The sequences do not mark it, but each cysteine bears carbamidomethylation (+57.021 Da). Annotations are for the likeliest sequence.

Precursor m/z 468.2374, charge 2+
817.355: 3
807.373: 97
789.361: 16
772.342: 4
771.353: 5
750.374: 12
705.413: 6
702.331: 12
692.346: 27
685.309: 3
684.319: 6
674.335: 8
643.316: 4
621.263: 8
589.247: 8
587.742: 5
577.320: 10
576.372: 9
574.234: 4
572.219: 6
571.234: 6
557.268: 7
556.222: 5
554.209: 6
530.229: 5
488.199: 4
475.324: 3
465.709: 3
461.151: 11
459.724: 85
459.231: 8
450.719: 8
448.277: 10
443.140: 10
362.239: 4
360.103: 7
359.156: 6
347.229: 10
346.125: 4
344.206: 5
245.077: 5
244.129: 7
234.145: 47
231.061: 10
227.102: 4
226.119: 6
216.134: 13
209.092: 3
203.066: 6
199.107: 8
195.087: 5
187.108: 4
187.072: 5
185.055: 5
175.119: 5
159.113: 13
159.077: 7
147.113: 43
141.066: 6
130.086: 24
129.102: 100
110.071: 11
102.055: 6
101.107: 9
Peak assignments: 101.107 [a1], 102.055 [imm. E], 129.102 [y1-H2O], 130.086 [y1-NH3], 147.113 [y1], 203.066 [internal DD-CO], 216.134 [a2], 226.119 [b2-H2O], 227.102 [b2-NH3], 231.061 [internal DD], 234.145 [y2], 244.129 [b2], 245.077 [internal DE], 346.125 [internal DET], 347.229 [y3], 359.156 [b3], 360.103 [internal DDE], 448.277 [y4], 459.231 [parent-H2O++], 459.724 [parent-NH3++], 461.151 [internal DDET], 488.199 [b4], 571.234 [b5-H2O], 572.219 [b5-NH3], 577.320 [y5], 589.247 [b5], 674.335 [y6-H2O], 684.319 [b6-H2O], 685.309 [b6-NH3], 692.346 [y6], 702.331 [b6], 771.353 [b7-H2O], 772.342 [b7-NH3], 789.361 [b7], 807.373 [y7]
First choice: KDDETLSK [0.99]
Modifications: none
Molecular formula: C38H66N10O17
Calculated mass: 934.4607 Da
Precursor error: -0.5 ppm
Backbone bonds with an ion: 7 of 7
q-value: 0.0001
Neutral mass: 934.460 Da
Residues the ladder does not order: none

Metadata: Enzymatic digestion was performed using trypsin. Mass spectrometer: Orbitrap Exploris 480. Fragmentation method: HCD.